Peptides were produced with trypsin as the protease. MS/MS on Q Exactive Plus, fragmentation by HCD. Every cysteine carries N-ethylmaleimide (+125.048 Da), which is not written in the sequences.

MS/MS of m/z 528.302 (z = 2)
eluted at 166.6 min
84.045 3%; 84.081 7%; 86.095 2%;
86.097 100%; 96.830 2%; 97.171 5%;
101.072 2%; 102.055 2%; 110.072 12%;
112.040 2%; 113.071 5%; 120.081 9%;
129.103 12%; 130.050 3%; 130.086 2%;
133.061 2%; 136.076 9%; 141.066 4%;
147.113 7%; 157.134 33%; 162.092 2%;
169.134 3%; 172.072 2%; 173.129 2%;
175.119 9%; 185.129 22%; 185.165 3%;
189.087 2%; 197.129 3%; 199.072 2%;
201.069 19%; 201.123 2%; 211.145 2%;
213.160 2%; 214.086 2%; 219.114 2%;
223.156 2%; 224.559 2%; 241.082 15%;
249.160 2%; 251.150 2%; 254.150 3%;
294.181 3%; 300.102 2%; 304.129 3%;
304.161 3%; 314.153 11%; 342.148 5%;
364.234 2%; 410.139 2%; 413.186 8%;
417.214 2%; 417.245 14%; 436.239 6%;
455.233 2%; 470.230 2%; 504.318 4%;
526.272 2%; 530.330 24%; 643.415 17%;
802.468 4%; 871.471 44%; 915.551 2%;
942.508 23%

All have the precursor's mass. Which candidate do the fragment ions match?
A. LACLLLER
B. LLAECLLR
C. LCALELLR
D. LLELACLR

Best fit: A
Matched b and y ions: 11 for A, 2 for B, 7 for C and 2 for D.

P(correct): 99%
Marked peaks:
- 84.045: Imm-E-H2O
- 86.097: Imm-L/I
- 102.055: Imm-E
- 157.134: a2+
- 175.119: y1+
- 185.129: b2+
- 300.102: internal AC
- 304.161: y2+
- 314.153: internal CL-CO
- 342.148: internal CL
- 413.186: b3+
- 417.245: y3+
- 436.239: y6++
- 455.233: internal CLL
- 526.272: b4+
- 530.330: y4+
- 643.415: y5+
- 871.471: y6+
- 942.508: y7+